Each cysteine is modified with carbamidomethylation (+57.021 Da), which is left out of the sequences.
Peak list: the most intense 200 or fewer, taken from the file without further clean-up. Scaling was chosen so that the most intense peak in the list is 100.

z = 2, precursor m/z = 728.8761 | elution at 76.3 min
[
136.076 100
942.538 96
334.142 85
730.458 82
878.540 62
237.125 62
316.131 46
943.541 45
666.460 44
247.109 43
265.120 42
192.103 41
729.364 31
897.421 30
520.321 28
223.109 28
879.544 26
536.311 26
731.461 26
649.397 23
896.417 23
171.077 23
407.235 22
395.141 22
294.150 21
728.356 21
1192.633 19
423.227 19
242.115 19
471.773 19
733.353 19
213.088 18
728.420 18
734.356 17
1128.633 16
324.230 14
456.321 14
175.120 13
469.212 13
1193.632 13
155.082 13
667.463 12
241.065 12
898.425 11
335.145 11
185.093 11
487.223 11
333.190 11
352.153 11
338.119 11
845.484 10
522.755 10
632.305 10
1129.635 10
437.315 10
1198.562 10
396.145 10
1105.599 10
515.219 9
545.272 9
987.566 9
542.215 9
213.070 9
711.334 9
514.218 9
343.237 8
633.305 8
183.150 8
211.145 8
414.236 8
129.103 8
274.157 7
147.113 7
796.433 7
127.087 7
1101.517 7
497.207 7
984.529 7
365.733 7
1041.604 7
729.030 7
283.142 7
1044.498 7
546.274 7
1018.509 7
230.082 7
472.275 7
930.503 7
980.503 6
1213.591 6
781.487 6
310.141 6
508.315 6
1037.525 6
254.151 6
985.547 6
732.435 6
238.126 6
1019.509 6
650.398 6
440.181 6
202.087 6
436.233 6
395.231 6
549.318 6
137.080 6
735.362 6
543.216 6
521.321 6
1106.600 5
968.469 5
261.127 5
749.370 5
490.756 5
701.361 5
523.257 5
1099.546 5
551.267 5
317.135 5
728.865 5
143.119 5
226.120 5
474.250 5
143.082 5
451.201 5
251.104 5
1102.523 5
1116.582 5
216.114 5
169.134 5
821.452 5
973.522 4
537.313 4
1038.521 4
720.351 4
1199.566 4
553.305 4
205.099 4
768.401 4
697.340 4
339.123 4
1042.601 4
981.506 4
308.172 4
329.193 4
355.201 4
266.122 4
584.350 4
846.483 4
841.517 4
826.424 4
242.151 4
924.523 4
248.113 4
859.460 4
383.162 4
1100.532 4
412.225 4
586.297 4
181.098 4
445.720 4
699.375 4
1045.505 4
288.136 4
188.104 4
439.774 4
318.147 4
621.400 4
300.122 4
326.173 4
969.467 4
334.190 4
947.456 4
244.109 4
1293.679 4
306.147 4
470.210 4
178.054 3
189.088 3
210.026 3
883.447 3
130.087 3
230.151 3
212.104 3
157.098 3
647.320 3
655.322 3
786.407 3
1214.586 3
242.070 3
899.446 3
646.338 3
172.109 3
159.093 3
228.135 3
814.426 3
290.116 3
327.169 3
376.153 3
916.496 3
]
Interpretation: YTSYPDPILLM[+15.9949]K
Assignment confidence: 0.99
Lower-ranked matches: none
Modifications: oxidation on M11; Formula: C68H105N13O20S; Precursor error: +3.9 ppm; Backbone bonds with an ion: 10 of 11; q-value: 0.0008; Protein match: Tumor necrosis factor ligand superfamily member 10 (TNFSF10, P50591); Species: Homo sapiens; Measured neutral mass: 1455.738 Da; Residues the ladder does not order: P7-I8
Fragment ions: {"129.103": "y1-H2O", "130.087": "y1-NH3", "136.076": "imm. Y", "137.080": "imm. Y isotope", "147.113": "y1", "230.151": "y2-CH4SO", "237.125": "a2", "238.126": "a2 isotope", "247.109": "b2-H2O", "248.113": "b2-H2O isotope", "265.120": "b2", "266.122": "b2 isotope", "294.150": "y2", "310.141": "int(PDP)", "324.230": "int(PIL)", "326.173": "int(DPI)", "334.142": "b3-H2O", "335.145": "b3-H2O isotope", "343.237": "y3-CH4SO", "352.153": "b3", "365.733": "y6++", "376.153": "int(YPD)", "407.235": "y3", "423.227": "int(PDPI)", "437.315": "int(PILL)", "439.774": "y8-CH4SO++", "456.321": "y4-CH4SO", "471.773": "y8++", "472.275": "y8++ isotope", "487.223": "a4", "497.207": "b4-H2O", "515.219": "b4", "520.321": "y4", "521.321": "y4 isotope", "536.311": "int(PDPIL)", "537.313": "int(PDPIL) isotope", "553.305": "y9++", "584.350": "int(PILLM[+15.9949])", "649.397": "int(PDPILL)", "650.398": "int(PDPILL) isotope", "666.460": "y6-CH4SO", "667.463": "y6-CH4SO isotope", "781.487": "y7-CH4SO", "845.484": "y7", "846.483": "y7 isotope", "878.540": "y8-CH4SO", "879.544": "y8-CH4SO isotope", "924.523": "y8-H2O", "942.538": "y8", "943.541": "y8 isotope", "1041.604": "y9-CH4SO", "1042.601": "y9-CH4SO isotope", "1105.599": "y9", "1106.600": "y9 isotope", "1128.633": "y10-CH4SO", "1129.635": "y10-CH4SO isotope", "1192.633": "y10", "1193.632": "y10 isotope", "1293.679": "y11"}

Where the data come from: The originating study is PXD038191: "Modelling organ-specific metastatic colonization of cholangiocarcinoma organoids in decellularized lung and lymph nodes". The analysed material came from Homo sapiens. Conditions of this sample: material: decellularized lung tissue. The enzyme used for digestion was trypsin. The measurements used Orbitrap Fusion Lumos as the mass spectrometer and HCD for fragmentation.